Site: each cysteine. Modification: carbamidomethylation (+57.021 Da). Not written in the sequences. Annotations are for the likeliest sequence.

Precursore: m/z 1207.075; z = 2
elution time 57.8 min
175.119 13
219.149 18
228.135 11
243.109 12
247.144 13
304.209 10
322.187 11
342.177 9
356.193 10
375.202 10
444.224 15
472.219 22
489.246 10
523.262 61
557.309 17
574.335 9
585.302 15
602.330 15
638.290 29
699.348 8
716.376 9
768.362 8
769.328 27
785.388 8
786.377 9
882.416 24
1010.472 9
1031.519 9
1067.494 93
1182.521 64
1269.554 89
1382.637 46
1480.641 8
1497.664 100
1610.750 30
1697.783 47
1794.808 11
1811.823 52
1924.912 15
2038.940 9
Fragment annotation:
- 175.119: y1+
- 219.149: a2+
- 228.135: internal NL
- 243.109: internal GAN
- 247.144: b2+
- 322.187: y2+
- 342.177: internal NLN
- 356.193: internal GANL
- 375.202: b4+
- 472.219: b5-NH3+
- 489.246: b5+
- 523.262: y4+
- 574.335: a6+
- 585.302: b6-NH3+
- 602.330: b6+
- 638.290: y5+
- 699.348: b7-NH3+
- 716.376: b7+
- 769.328: y6+
- 785.388: b8-H2O+
- 786.377: b8-NH3+
- 882.416: y7+
- 1010.472: y8+
- 1031.519: b10+
- 1067.494: y9+
- 1182.521: y10+
- 1269.554: y11+
- 1382.637: y12+
- 1480.641: y13-NH3+
- 1497.664: y13+
- 1610.750: y14+
- 1697.783: y15+
- 1794.808: y16-NH3+
- 1811.823: y16+
- 1924.912: y17+
- 2038.940: y18+
Top candidate: FVGANLNSIDLSN[Deamidated]GQLMDSNFR
Posterior probability: 0.99
Mods: deamidation on N13; Elemental formula: C103H161N29O36S; Calculated monoisotopic mass: 2412.1380 Da; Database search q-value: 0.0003; Organism: Synechocystis sp.; Measured neutral mass: 2412.135 Da

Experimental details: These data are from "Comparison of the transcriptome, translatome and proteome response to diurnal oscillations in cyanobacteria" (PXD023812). The sample was prepared from Synechocystis sp. PCC 6803 substr. GT-I. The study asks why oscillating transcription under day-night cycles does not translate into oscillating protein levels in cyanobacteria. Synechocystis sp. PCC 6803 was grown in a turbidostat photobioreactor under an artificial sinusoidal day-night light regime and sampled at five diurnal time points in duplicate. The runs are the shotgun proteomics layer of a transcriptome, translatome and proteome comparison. Recorded for this sample: strain: PCC 6803 substrain GT-I; material: cells; medium: BG-11; setting: turbidostat photobioreactor, artificial day-night light regime, 7% CO2. Peptides were produced with trypsin as the protease. For these measurements the instrument was Q Exactive HF and fragmentation was done by HCD.